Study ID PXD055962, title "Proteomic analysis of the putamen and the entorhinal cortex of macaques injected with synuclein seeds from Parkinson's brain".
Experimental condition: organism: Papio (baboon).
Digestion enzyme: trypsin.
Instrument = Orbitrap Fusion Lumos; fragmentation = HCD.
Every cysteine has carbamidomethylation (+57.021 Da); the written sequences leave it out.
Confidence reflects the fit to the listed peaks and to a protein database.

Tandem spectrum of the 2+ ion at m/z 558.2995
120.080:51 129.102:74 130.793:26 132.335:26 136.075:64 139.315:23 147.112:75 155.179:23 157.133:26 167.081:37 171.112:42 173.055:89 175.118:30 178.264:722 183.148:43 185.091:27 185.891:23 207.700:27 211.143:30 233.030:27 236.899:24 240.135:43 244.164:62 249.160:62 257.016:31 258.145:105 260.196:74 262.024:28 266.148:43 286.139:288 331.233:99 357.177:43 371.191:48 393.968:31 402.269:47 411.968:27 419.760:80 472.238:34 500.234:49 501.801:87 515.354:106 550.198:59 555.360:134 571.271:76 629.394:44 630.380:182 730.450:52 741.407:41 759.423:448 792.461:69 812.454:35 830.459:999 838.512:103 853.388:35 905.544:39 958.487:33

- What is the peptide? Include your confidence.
  DGLAEDLAALK (99%)

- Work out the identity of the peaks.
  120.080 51 ?
129.102 74 y1-H2O+
130.793 26 ?
132.335 26 ?
136.075 64 ?
139.315 23 ?
147.112 75 y1+
155.179 23 ?
157.133 26 ?
167.081 37 ?
171.112 42 int. GL
173.055 89 b2+
175.118 30 ?
178.264 722 ?
183.148 43 ?
185.091 27 ?
185.891 23 ?
207.700 27 ?
211.143 30 ?
233.030 27 ?
236.899 24 ?
240.135 43 ?
244.164 62 ?
249.160 62 ?
257.016 31 ?
258.145 105 a3+
260.196 74 y2+
262.024 28 ?
266.148 43 ?
286.139 288 b3+
331.233 99 y3+
357.177 43 b4+
371.191 48 int. GLAE
393.968 31 ?
402.269 47 y4+
411.968 27 ?
419.760 80 ?
472.238 34 ?
500.234 49 ?
501.801 87 ?
515.354 106 y5+
550.198 59 ?
555.360 134 ?
571.271 76 ?
629.394 44 ?
630.380 182 y6+
730.450 52 ?
741.407 41 y7-H2O+
759.423 448 y7+
792.461 69 ?
812.454 35 y8-H2O+
830.459 999 y8+
838.512 103 ?
853.388 35 ?
905.544 39 ?
958.487 33 ?

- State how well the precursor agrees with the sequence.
  From the calculated m/z, 558.3008, an error of -2.3 ppm follows.